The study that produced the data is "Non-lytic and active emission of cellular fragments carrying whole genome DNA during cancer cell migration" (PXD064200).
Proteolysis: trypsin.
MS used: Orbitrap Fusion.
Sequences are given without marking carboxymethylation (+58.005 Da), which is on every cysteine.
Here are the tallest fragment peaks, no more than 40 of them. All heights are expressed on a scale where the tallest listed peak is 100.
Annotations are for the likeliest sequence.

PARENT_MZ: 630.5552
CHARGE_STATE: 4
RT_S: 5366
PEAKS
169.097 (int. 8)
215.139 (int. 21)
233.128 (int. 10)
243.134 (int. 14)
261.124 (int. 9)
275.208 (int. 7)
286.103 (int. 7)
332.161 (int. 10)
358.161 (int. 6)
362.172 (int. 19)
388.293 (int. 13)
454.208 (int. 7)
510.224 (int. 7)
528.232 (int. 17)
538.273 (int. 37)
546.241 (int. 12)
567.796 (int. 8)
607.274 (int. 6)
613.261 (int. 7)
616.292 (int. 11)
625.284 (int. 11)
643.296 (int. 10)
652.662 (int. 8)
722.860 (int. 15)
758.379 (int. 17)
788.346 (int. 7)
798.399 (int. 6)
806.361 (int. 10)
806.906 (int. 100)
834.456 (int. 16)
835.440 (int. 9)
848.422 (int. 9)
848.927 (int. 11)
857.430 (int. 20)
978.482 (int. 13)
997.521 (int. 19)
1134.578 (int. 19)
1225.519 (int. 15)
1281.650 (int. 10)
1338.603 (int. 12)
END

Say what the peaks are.
  275.208 y2
  388.293 y3
  834.456 y7
  997.521 y8
  1134.578 y9
  567.796 y9 2+
  1281.650 y10
  722.860 y11 2+
  758.379 y12 2+
  806.906 y13 2+
  538.273 y13 3+
  857.430 y14 2+
  243.134 b2
  358.161 b3
  546.241 b5
  643.296 b6
  806.361 b7
  798.399 y13-NH3 2+
  848.422 y14-H2O 2+
  978.482 y16-H2O 2+
  528.232 b5-H2O
  625.284 b6-H2O
  788.346 b7-H2O
  215.139 a2
  169.097 int. PA
  233.128 int. PY-CO
  261.124 int. PY
  332.161 int. PAY
  362.172 int. TPY
  616.292 int. PAYFH
  848.927 y14-H2O 2+ iso1

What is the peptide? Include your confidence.
  IEDSTPYTPAYFHYTETDLKK	99%

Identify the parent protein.
Gag-Pol polyprotein (A0A240FAT1), residues 1330 to 1350 (other genes whose proteins hold it: 6).